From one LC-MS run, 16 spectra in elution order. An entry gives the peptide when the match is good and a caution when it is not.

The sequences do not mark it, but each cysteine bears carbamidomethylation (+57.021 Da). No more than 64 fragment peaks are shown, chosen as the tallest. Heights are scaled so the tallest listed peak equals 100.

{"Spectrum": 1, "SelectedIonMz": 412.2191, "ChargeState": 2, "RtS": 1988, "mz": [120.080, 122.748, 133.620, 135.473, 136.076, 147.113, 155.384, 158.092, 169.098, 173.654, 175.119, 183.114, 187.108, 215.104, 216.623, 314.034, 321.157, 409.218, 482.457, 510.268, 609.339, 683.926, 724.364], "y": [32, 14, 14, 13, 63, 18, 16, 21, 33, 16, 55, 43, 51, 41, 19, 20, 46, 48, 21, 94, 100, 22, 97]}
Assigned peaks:
m/z 136.076: imm. Y
m/z 158.092: y1-NH3
m/z 175.119: y1
m/z 187.108: a2
m/z 215.104: b2
m/z 321.157: y2-NH3
m/z 409.218: y3
m/z 510.268: y4
m/z 609.339: y5
m/z 724.364: y6
Ranked matches:
1. VDVTAYR (very likely)
PTMs: none; Elemental formula: C36H58N10O12; Theoretical neutral mass: 822.4236 Da; Share of listed intensity explained: 69%; Bonds covered: 5 of 6; Protein: Pregnancy zone protein-like isoform X1 (LOC113922136, A0A6J2D000); Organism: Zalophus californianus; Order taken from the database: A5-Y6

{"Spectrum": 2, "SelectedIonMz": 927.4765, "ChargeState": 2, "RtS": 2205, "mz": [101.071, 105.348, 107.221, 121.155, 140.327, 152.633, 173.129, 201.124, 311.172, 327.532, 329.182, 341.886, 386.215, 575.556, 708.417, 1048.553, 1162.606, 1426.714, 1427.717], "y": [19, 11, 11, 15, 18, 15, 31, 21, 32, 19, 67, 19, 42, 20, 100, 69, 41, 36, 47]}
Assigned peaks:
m/z 101.071: imm. Q
m/z 173.129: a2
m/z 201.124: b2
m/z 311.172: b3-H2O
m/z 329.182: b3
m/z 386.215: y3
m/z 708.417: y6
m/z 1048.553: y9
m/z 1162.606: y10
m/z 1426.714: y12
m/z 1427.717: y12+i
Ranked matches:
1. SIQVTYNPNEPPKPNR (very likely)
PTMs: none; Elemental formula: C81H128N24O26; Theoretical neutral mass: 1852.9432 Da; Share of listed intensity explained: 80%; Bonds covered: 7 of 15; Protein: Fibrinogen gamma chain (FGG, A0A6J2DFB1); Organism: Zalophus californianus; Order taken from the database: S1-I2, T5-Y6, P8-E10, P11-K13, P14-R16

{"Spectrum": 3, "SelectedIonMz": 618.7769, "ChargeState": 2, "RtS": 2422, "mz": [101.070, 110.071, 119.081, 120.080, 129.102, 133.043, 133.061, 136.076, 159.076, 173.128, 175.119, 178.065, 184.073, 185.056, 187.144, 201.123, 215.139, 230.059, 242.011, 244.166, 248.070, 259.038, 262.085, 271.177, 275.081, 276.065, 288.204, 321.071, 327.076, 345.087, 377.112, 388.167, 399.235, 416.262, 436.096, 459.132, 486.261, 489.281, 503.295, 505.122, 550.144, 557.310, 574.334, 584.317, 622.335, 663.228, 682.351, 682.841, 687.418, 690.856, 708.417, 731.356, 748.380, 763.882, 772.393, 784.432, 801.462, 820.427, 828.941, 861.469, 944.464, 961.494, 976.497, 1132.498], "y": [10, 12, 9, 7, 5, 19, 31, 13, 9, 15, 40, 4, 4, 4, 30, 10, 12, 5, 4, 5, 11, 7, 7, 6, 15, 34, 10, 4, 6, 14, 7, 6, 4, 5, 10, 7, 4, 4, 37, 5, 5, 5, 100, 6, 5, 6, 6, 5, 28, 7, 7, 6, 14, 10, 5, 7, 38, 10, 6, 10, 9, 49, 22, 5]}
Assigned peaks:
m/z 101.070: imm. Q
m/z 133.043: imm. C(cam)
m/z 159.076: AS internal
m/z 175.119: y1
m/z 248.070: a2
m/z 271.177: y2-NH3
m/z 275.081: CN internal
m/z 276.065: b2
m/z 288.204: y2
m/z 321.071: CC internal
m/z 388.167: CNI internal
m/z 399.235: y3-NH3
m/z 416.262: y3
m/z 436.096: b3
m/z 503.295: y4
m/z 550.144: b4
m/z 557.310: y5-NH3
m/z 574.334: y5
m/z 663.228: b5
m/z 687.418: y6
m/z 784.432: y7-NH3
m/z 801.462: y7
m/z 944.464: y8-NH3
m/z 961.494: y8
Ranked matches:
1. DCCNIASQLR (near certain)
PTMs: only the fixed ones; Elemental formula: C47H81N17O18S2; Theoretical neutral mass: 1235.5387 Da; Share of listed intensity explained: 57%; Bonds covered: 8 of 9; Protein: Complement C5 (C5, A0A6J2EZS2); Organism: Zalophus californianus; Order taken from the database: D1-C2

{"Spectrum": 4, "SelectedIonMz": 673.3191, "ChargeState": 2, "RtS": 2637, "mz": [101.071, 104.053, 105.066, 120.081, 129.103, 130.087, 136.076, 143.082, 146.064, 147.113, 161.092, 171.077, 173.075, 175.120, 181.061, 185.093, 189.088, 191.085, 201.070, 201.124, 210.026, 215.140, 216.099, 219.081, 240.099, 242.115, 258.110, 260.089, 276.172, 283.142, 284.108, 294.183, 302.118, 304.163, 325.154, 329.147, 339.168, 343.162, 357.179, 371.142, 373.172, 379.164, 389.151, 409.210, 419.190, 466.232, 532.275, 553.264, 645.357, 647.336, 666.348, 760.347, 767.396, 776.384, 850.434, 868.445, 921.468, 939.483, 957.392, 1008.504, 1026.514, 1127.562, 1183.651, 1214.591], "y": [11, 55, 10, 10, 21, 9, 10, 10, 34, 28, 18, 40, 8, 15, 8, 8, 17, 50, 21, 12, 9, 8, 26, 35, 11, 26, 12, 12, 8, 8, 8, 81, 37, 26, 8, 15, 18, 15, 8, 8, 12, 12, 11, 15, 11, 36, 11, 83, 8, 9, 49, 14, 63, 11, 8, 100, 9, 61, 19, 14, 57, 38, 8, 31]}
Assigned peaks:
m/z 104.053: imm. M
m/z 120.081: imm. F
m/z 129.103: y1-H2O
m/z 130.087: y1-NH3
m/z 147.113: y1
m/z 161.092: ST-CO internal
m/z 171.077: ST-H2O internal
m/z 189.088: ST internal
m/z 191.085: a2
m/z 201.070: b2-H2O
m/z 201.124: LS internal
m/z 215.140: TL internal
m/z 219.081: b2
m/z 260.089: SGD internal
m/z 276.172: y2-H2O
m/z 294.183: y2
m/z 302.118: b3-H2O
m/z 373.172: LSGD internal
m/z 389.151: b4-H2O
m/z 409.210: y3
m/z 466.232: y4
m/z 553.264: y5
m/z 666.348: y6
m/z 767.396: y7
m/z 850.434: y8-H2O
m/z 868.445: y8
m/z 921.468: y9-H2O
m/z 939.483: y9
m/z 1008.504: y10-H2O
m/z 1026.514: y10
m/z 1127.562: y11
m/z 1214.591: y12
Ranked matches:
1. MSTSATTLSGDFK (near certain)
PTMs: none; Elemental formula: C56H92N14O22S; Theoretical neutral mass: 1344.6231 Da; Share of listed intensity explained: 72%; Bonds covered: 12 of 12; Protein: Fibrinogen alpha chain (FGA, A0A6J2DLB9); Organism: Zalophus californianus; Order taken from the database: none

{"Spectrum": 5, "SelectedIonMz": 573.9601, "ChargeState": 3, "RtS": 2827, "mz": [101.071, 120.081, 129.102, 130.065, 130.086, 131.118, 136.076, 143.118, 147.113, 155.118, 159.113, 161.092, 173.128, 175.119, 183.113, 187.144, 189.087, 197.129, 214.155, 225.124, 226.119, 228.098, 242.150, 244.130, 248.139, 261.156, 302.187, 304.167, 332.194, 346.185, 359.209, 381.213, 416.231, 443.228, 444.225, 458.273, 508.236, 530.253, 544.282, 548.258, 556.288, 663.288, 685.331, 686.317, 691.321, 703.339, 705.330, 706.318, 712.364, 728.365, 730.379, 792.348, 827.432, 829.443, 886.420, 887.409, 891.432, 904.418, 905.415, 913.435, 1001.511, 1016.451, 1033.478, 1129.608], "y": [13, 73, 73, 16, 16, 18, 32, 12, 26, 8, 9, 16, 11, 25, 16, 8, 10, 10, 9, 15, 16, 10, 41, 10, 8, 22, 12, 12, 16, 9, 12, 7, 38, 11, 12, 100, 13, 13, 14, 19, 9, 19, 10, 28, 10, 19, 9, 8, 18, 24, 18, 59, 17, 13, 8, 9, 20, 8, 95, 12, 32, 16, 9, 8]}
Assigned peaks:
m/z 129.102: y1-H2O
m/z 130.086: y1-NH3
m/z 136.076: imm. Y
m/z 147.113: y1
m/z 226.119: b3-NH3
m/z 381.213: y3
m/z 530.253: b6
m/z 544.282: y4
m/z 691.321: y5
m/z 712.364: b8-H2O
m/z 728.365: y6-CH4SO
m/z 730.379: b8
m/z 792.348: y6
m/z 827.432: y7-CH4SO
m/z 829.443: b9
m/z 891.432: y7
Ranked matches:
1. GKGEGTLSVVTM[+15.9949]YYAK (near certain)
PTMs: oxidation on M12; Elemental formula: C76H122N18O25S; Theoretical neutral mass: 1718.8549 Da; Share of listed intensity explained: 29%; Bonds covered: 8 of 15; Protein: Complement C3 (C3, A0A6J2C6Z1); Organism: Zalophus californianus; Order taken from the database: G1-T6, L7-S8, Y14-A15

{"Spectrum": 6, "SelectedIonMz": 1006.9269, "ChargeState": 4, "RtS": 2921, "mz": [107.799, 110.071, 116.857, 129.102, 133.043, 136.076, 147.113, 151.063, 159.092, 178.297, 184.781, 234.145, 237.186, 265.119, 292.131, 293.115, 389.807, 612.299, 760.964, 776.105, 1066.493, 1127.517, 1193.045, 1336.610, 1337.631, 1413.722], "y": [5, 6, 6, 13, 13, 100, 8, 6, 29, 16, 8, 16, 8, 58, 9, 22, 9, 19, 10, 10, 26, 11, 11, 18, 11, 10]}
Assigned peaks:
m/z 110.071: imm. H
m/z 129.102: y1-H2O
m/z 133.043: imm. C(cam)
m/z 136.076: imm. Y
m/z 147.113: y1
m/z 159.092: imm. W
m/z 234.145: y2
m/z 265.119: a2
m/z 292.131: YQ internal
m/z 293.115: b2
m/z 612.299: y6
m/z 1066.493: y9
m/z 1127.517: y20^2
m/z 1193.045: y21^2
m/z 1336.610: y12
Ranked matches:
1. YEGNCAEQDGSGWWMNKCHAGHLNGVYYQGGTYSK (toss-up)

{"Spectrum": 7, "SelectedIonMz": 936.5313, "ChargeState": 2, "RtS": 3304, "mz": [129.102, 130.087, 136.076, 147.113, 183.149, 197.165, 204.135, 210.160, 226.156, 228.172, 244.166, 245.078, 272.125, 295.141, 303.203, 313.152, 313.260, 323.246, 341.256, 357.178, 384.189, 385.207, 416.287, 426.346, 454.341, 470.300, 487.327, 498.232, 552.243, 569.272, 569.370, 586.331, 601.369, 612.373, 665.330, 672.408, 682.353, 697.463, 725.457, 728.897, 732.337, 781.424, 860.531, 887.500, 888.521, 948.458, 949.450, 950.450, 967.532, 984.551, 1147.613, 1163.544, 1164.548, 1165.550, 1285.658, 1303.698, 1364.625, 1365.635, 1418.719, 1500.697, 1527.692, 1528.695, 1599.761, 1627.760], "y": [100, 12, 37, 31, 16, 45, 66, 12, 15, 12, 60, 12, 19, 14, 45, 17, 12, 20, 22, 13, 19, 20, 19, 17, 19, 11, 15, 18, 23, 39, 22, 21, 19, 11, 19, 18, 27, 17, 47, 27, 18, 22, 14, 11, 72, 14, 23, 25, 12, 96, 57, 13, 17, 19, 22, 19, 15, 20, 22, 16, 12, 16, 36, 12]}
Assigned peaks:
m/z 129.102: y1-H2O
m/z 130.087: y1-NH3
m/z 136.076: imm. Y
m/z 147.113: y1
m/z 204.135: y2
m/z 210.160: b2-H2O
m/z 228.172: b2
m/z 272.125: DGV internal
m/z 295.141: PSQ-H2O internal
m/z 303.203: y3
m/z 313.152: PSQ internal
m/z 313.260: a3
m/z 323.246: b3-H2O
m/z 341.256: b3
m/z 384.189: PSQA internal
m/z 385.207: LDGV internal
m/z 416.287: y4
m/z 426.346: a4
m/z 454.341: b4
m/z 470.300: y5-NH3
m/z 487.327: y5
m/z 498.232: PSQAN internal
m/z 569.272: PSQANA internal
m/z 569.370: b5
m/z 601.369: y6
m/z 672.408: y7
m/z 697.463: a7
m/z 725.457: b7
m/z 728.897: b14^2
m/z 860.531: a8
m/z 887.500: y9
m/z 888.521: b8
m/z 967.532: y10-NH3
m/z 984.551: y10
m/z 1147.613: y11
m/z 1303.698: y13
m/z 1418.719: y14
Ranked matches:
1. KVLLDGVYPSQANALVGK (near certain)
PTMs: none; Elemental formula: C85H142N22O25; Theoretical neutral mass: 1871.0516 Da; Share of listed intensity explained: 65%; Bonds covered: 14 of 17; Protein: Complement C3 (C3, A0A6J2C6Z1); Organism: Zalophus californianus; Order taken from the database: K1-V2, G6-V7, S10-Q11

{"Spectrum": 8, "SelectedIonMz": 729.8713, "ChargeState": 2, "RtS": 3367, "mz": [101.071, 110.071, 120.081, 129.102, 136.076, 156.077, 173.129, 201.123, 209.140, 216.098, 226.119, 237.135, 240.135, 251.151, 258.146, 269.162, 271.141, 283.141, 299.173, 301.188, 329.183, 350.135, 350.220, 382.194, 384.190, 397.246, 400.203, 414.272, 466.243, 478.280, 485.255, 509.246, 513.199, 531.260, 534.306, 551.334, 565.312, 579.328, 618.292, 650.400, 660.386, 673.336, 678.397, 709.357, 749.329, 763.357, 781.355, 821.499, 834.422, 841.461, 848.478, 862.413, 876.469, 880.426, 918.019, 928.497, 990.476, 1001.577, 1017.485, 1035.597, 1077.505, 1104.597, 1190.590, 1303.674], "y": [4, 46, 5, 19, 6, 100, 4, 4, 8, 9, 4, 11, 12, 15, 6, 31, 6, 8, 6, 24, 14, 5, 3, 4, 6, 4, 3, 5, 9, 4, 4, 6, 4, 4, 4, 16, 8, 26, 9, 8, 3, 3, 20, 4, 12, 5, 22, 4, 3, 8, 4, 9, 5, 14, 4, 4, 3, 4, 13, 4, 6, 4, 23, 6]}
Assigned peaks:
m/z 110.071: imm. H
m/z 120.081: imm. F
m/z 136.076: imm. Y
m/z 156.077: y1
m/z 173.129: a2
m/z 201.123: b2
m/z 209.140: HV-CO internal
m/z 216.098: SGA internal
m/z 237.135: HV internal
m/z 240.135: b3-H2O
m/z 251.151: y2-H2O
m/z 258.146: b3
m/z 269.162: y2
m/z 301.188: a4
m/z 329.183: b4
m/z 350.135: SFD internal
m/z 350.220: LHV internal
m/z 384.190: y3
m/z 400.203: HVY internal
m/z 509.246: y8^2
m/z 513.199: YSFD internal
m/z 531.260: y4
m/z 551.334: a6
m/z 579.328: b6
m/z 618.292: y5
m/z 650.400: a7
m/z 660.386: b7-H2O
m/z 673.336: y12^2
m/z 678.397: b7
m/z 781.355: y6
m/z 841.461: b8
m/z 862.413: y7-H2O
m/z 880.426: y7
m/z 928.497: b9
m/z 1017.485: y8
m/z 1190.590: b11
m/z 1303.674: b12
Ranked matches:
1. LSGALHVYSFDLH (near certain)
PTMs: none; Elemental formula: C68H99N17O19; Theoretical neutral mass: 1457.7303 Da; Share of listed intensity explained: 77%; Bonds covered: 12 of 12; Protein: Phosphatidylinositol-glycan-specific phospholipase D (GPLD1, A0A6J2DMD4); Organism: Zalophus californianus; Order taken from the database: none

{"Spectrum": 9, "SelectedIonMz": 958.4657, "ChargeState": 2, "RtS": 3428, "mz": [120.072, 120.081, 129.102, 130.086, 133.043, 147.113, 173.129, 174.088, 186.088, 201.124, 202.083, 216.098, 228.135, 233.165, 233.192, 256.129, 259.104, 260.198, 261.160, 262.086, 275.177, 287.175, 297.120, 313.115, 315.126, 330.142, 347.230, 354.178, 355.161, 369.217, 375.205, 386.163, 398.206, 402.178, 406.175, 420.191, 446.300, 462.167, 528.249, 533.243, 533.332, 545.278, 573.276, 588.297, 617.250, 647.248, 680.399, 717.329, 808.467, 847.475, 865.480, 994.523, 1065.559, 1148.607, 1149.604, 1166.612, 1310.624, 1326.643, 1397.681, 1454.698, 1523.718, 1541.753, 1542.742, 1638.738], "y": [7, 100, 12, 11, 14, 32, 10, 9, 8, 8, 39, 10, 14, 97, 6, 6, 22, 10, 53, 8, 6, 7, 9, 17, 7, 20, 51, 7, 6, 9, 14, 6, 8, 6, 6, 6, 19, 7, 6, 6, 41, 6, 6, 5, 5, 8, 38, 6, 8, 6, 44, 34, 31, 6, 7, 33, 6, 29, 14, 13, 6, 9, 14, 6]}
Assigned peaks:
m/z 120.081: imm. F
m/z 129.102: y1-H2O
m/z 130.086: y1-NH3
m/z 133.043: imm. C(cam)
m/z 147.113: y1
m/z 173.129: SI-CO internal
m/z 174.088: NS-CO internal
m/z 186.088: GQ internal
m/z 201.124: SI internal
m/z 202.083: NS internal
m/z 216.098: SGA internal
m/z 228.135: LN internal
m/z 233.165: a2
m/z 259.104: NSG internal
m/z 260.198: y2
m/z 261.160: b2
m/z 262.086: CT internal
m/z 330.142: NSGA internal
m/z 347.230: y3
m/z 375.205: b3
m/z 420.191: GQFS internal
m/z 446.300: y4
m/z 462.167: CTAE internal
m/z 533.332: y5
m/z 573.276: b6-NH3
m/z 680.399: y6
m/z 808.467: y7
m/z 847.475: y8-H2O
m/z 865.480: y8
m/z 994.523: y9
m/z 1065.559: y10
m/z 1148.607: y11-H2O
m/z 1149.604: y11-H2O+i
m/z 1166.612: y11
m/z 1326.643: y12
m/z 1397.681: y13
m/z 1454.698: y14
m/z 1523.718: y15-H2O
m/z 1638.738: b16-H2O
Ranked matches:
1. FLNSGACTAEGQFSVSIK (near certain)
PTMs: only the fixed ones; Elemental formula: C83H130N22O28S; Theoretical neutral mass: 1914.9146 Da; Share of listed intensity explained: 83%; Bonds covered: 16 of 17; Protein: Acrosin (CFI, A0A6J2DFX3); Organism: Zalophus californianus; Order taken from the database: F1-L2

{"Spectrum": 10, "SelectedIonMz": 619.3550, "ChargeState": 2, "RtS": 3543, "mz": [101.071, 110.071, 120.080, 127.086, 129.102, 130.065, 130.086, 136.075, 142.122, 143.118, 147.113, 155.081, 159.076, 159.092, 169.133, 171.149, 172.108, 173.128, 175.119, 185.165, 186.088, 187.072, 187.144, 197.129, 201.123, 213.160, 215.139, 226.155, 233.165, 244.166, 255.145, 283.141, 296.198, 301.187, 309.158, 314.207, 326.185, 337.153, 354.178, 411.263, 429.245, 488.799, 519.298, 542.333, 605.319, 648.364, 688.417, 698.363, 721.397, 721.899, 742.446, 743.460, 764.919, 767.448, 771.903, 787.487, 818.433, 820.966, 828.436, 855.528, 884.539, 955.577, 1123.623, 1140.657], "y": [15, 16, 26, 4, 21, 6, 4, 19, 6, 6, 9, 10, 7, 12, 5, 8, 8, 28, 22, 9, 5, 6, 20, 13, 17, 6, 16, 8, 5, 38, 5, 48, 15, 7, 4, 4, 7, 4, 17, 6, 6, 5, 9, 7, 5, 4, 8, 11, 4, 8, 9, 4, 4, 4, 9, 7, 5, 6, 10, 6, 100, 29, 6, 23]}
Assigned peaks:
m/z 101.071: a1
m/z 129.102: y1-H2O
m/z 130.086: y1-NH3
m/z 147.113: y1
m/z 255.145: a3
m/z 283.141: b3
m/z 301.187: y6^2
m/z 326.185: a4
m/z 337.153: b4-NH3
m/z 354.178: b4
m/z 787.487: y8
m/z 884.539: y9
m/z 955.577: y10
Ranked matches:
1. QPGAPSVIARGGK (likely)

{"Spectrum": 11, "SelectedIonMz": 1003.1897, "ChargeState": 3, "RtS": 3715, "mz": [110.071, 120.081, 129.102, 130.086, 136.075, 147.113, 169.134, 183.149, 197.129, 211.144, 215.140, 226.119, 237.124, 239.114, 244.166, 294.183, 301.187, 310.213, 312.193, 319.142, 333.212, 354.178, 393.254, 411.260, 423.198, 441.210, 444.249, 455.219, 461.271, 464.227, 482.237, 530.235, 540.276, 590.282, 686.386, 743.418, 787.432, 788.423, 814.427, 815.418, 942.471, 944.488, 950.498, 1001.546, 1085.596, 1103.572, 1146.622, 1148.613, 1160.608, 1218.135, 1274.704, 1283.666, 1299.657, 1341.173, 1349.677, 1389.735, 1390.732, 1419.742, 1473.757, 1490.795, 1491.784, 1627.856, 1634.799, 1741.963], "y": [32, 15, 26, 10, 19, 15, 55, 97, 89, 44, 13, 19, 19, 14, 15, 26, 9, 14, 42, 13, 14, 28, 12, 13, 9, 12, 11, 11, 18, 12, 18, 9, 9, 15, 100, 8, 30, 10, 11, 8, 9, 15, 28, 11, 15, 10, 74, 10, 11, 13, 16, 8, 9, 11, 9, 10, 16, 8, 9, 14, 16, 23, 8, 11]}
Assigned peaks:
m/z 110.071: imm. H
m/z 120.081: imm. F
m/z 129.102: y1-H2O
m/z 130.086: y1-NH3
m/z 136.075: imm. Y
m/z 147.113: y1
m/z 169.134: a2
m/z 183.149: PI-CO internal
m/z 197.129: b2
m/z 211.144: PI internal
m/z 215.140: IT internal
m/z 226.119: PQ internal
m/z 239.114: HT internal
m/z 294.183: PIT-H2O internal
m/z 310.213: b3
m/z 312.193: PIT internal
m/z 319.142: NGF internal
m/z 333.212: y3
m/z 354.178: PQQ internal
m/z 393.254: b4-H2O
m/z 411.260: b4
m/z 441.210: PQQS internal
m/z 444.249: y4-NH3
m/z 461.271: y4
m/z 482.237: HTDK internal
m/z 540.276: PQQSV internal
m/z 590.282: PITYD internal
m/z 686.386: y6
m/z 787.432: y7
m/z 814.427: y14^2
m/z 944.488: y16^2
m/z 950.498: y8
m/z 1146.622: y10
m/z 1274.704: y11
m/z 1341.173: y23-NH3^2
m/z 1349.677: y23^2
m/z 1389.735: y12
m/z 1390.732: y12+i
m/z 1473.757: y13-NH3
m/z 1490.795: y13
m/z 1627.856: y14
Ranked matches:
1. VPITYDNGFLFIHTDKPVYTPQQSVK (near certain)
PTMs: none; Elemental formula: C141H211N33O40; Theoretical neutral mass: 3006.5491 Da; Share of listed intensity explained: 81%; Bonds covered: 15 of 25; Protein: Complement C5 (C5, A0A6J2EZS2); Organism: Zalophus californianus; Order taken from the database: V1-P2, Y5-L10, F11-I12, P17-V18, P21-Q22, S24-V25

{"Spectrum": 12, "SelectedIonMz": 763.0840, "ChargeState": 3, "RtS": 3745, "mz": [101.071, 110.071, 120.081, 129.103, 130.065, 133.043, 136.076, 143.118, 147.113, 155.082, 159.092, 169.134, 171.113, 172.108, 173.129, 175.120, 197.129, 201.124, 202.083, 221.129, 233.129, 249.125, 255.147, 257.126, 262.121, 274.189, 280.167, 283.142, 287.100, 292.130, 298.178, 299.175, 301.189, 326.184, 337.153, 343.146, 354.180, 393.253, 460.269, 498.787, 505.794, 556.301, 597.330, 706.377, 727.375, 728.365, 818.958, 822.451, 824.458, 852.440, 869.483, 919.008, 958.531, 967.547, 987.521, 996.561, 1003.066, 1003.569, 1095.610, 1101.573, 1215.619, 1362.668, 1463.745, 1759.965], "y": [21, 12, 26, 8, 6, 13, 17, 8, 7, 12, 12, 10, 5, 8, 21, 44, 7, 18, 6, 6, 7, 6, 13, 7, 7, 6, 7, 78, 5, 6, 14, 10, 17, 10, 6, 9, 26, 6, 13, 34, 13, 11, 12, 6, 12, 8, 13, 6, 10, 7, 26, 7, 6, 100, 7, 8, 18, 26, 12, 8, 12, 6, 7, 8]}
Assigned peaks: none
Ranked matches: no reliable match

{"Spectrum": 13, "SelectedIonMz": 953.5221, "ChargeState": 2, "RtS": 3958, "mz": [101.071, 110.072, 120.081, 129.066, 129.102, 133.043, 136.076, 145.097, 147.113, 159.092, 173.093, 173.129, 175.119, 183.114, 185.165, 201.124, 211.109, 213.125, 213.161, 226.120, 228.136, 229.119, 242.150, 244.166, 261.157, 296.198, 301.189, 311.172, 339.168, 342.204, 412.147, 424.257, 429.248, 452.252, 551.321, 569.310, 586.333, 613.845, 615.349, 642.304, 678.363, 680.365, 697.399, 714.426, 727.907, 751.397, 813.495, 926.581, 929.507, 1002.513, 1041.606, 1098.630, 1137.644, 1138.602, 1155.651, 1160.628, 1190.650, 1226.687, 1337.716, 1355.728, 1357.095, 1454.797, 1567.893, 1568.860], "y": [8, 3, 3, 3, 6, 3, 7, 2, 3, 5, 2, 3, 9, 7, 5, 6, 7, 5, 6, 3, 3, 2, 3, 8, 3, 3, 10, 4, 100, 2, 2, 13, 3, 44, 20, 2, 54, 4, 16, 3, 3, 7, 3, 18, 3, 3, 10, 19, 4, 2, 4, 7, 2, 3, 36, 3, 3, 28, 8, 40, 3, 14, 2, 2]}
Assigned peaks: none
Ranked matches: unassigned

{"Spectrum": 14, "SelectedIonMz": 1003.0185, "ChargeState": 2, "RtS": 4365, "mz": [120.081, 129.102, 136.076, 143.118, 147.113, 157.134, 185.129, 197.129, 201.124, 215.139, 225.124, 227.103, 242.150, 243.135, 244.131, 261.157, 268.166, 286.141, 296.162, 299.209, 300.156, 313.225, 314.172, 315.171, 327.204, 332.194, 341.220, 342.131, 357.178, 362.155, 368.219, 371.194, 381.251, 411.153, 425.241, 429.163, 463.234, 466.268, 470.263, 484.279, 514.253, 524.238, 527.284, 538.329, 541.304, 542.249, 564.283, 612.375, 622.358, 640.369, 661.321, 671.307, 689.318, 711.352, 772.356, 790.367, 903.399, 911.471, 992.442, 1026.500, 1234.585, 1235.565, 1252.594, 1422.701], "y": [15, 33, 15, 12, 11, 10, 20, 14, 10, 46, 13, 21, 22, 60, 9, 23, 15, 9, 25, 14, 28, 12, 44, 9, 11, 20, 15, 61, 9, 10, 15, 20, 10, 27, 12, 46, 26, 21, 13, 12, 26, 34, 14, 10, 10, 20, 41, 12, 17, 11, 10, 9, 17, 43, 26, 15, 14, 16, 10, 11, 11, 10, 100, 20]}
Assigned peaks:
m/z 120.081: imm. F
m/z 129.102: y1-H2O
m/z 147.113: y1
m/z 157.134: LA-CO internal
m/z 185.129: LA internal
m/z 201.124: SI internal
m/z 215.139: a2
m/z 225.124: b2-H2O
m/z 227.103: PE internal
m/z 242.150: ALG internal
m/z 243.135: b2
m/z 244.131: y2-NH3
m/z 261.157: y2
m/z 268.166: GIP internal
m/z 296.162: b3-H2O
m/z 314.172: b3
m/z 315.171: y3-NH3
m/z 327.204: LGVG internal
m/z 332.194: y3
m/z 341.220: ALGV internal
m/z 342.131: PED internal
m/z 429.163: PEDS internal
m/z 463.234: y4
m/z 466.268: b5-H2O
m/z 484.279: b5
m/z 542.249: PEDSI internal
m/z 564.283: y5
m/z 612.375: a7
m/z 622.358: b7-H2O
m/z 640.369: b7
m/z 689.318: PEDSIF internal
m/z 711.352: y6
m/z 911.471: y8
m/z 1026.500: y9
m/z 1234.585: y11-H2O
m/z 1235.565: y11-NH3
m/z 1252.594: y11
m/z 1422.701: y13
Ranked matches:
1. ELALGVGIPEDSIFTMANK (near certain)
PTMs: none; Elemental formula: C89H145N21O29S; Theoretical neutral mass: 2004.0238 Da; Share of listed intensity explained: 70%; Bonds covered: 14 of 18; Protein: Protein AMBP (LOC113934374, A0A6J2ES20); Organism: Zalophus californianus; Order taken from the database: E1-L2, L4-G5, P9-E10, S12-I13

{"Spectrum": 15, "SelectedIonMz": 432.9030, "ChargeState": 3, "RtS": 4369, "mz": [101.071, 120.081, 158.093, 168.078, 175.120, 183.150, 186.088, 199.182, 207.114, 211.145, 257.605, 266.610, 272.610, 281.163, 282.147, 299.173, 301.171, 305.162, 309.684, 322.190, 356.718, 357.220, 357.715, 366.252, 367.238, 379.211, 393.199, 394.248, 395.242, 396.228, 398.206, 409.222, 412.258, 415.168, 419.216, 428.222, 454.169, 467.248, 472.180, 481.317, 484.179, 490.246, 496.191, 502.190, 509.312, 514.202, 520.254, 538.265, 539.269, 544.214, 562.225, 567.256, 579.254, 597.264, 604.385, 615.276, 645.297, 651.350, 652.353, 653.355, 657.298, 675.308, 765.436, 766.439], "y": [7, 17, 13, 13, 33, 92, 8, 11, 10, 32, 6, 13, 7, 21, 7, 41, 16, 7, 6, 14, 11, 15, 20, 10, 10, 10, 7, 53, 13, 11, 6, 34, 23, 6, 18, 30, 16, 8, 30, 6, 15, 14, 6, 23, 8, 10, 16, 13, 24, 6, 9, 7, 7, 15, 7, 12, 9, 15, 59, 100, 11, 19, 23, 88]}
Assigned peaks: none
Ranked matches: unassigned

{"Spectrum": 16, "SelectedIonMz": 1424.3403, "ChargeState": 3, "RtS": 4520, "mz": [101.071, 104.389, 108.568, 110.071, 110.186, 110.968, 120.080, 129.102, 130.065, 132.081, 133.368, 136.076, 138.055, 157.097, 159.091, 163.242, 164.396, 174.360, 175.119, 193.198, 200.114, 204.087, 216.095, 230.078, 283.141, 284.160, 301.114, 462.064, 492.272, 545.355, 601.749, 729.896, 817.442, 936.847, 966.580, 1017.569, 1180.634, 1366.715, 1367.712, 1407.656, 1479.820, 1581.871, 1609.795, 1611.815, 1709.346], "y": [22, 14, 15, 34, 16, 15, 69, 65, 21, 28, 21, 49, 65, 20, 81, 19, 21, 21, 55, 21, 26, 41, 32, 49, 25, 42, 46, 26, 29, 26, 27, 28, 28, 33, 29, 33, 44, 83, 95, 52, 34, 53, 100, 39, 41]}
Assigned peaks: none
Ranked matches: none found

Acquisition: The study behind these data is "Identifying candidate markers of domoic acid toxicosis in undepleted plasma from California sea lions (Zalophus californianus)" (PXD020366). The sample was taken from Zalophus californianus. Experimental condition: material: plasma, undepleted. Proteolysis was carried out with trypsin. Acquisition was done on Orbitrap Fusion Lumos.